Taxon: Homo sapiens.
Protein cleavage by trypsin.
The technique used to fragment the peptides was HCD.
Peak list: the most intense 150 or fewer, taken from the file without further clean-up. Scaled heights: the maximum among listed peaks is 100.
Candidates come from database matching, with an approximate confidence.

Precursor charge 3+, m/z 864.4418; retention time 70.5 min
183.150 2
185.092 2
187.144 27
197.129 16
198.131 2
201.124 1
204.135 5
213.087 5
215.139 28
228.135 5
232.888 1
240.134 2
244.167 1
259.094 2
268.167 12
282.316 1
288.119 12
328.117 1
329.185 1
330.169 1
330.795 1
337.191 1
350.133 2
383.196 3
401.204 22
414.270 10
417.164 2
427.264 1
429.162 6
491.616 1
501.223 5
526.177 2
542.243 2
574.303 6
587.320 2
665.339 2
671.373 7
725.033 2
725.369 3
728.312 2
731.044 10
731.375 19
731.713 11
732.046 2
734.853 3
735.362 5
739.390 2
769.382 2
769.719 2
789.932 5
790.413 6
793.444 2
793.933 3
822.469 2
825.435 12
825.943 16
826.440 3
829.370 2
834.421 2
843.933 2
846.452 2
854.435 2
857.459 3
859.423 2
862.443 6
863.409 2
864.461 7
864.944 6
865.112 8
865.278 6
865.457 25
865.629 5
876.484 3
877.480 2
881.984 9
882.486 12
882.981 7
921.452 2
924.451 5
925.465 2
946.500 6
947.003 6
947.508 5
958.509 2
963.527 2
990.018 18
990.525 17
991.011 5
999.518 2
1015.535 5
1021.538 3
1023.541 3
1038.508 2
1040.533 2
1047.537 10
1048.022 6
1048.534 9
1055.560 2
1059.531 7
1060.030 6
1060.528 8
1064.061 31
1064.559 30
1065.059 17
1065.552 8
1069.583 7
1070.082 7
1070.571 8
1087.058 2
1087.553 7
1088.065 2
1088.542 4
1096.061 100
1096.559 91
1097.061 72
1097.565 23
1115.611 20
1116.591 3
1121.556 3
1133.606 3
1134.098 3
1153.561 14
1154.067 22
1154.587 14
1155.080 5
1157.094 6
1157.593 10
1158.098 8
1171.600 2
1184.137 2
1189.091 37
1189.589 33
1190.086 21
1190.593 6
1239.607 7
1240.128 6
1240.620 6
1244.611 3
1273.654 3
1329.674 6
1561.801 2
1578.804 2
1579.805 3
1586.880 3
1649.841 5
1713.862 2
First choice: LTADPDSEIATTSLRVSLM(ox)C(cam)PLGK [0.99]
Mods: oxidation on M19 and carbamidomethylation on C20 | Molecular formula: C109H187N29O39S2 | Error: +2.1 ppm | Intensity explained: 70% | Bonds covered: 16 of 23 | Protein: E3 SUMO-protein ligase PIAS2 (PIAS2, O75928) | Residues: 327-350 | Observed mass: 2590.304 Da
Interpreted peaks:
- internal-DP-28, 185.092
- a2, 187.144
- b2-18, 197.129
- b2-18 iso1, 198.131
- internal-SL, 201.124
- y2, 204.135
- internal-DP, 213.087
- b2, 215.139
- b3-18, 268.167
- internal-TAD, 288.119
- internal-DPD, 328.117
- internal-SEI, 330.169
- b4-18, 383.196
- b4, 401.204
- y4, 414.270
- internal-PDSE, 429.162
- internal-PDSEI, 542.243
- y5, 574.303
- y13(2+), 739.390
- y21(3+), 769.382
- y21(3+) iso1, 769.719
- y14(2+), 789.932
- y15-64(2+), 793.444
- y15(2+), 825.435
- y15(2+) iso1, 825.943
- y15(2+) iso2, 826.440
- b8, 829.370
- y7, 834.421
- y8-64, 857.459
- y16(2+), 881.984
- y16(2+) iso1, 882.486
- y16(2+) iso2, 882.981
- y8, 921.452
- y17(2+), 946.500
- y17(2+) iso1, 947.003
- y17(2+) iso2, 947.508
- y18(2+), 990.018
- y18(2+) iso1, 990.525
- y19-64(2+), 1015.535
- y19-18(2+), 1038.508
- y19(2+), 1047.537
- y20-64(2+), 1064.061
- y20-64(2+) iso1, 1064.559
- y20-64(2+) iso2, 1065.059
- y20-64(2+) iso3, 1065.552
- y20-18(2+), 1087.058
- y20-17(2+), 1087.553
- y20(2+), 1096.061
- y20(2+) iso1, 1096.559
- y20(2+) iso2, 1097.061
- y20(2+) iso3, 1097.565
- y21(2+), 1153.561
- y21(2+) iso1, 1154.067
- y22-64(2+), 1157.094
- y22-64(2+) iso1, 1157.593
- y22-64(2+) iso2, 1158.098
- y22(2+), 1189.091
- y22(2+) iso1, 1189.589
- y22(2+) iso2, 1190.086
- y22(2+) iso3, 1190.593
- y23(2+), 1239.607
- y14-17, 1561.801
- y14, 1578.804
- y14 iso1, 1579.805
- y15, 1649.841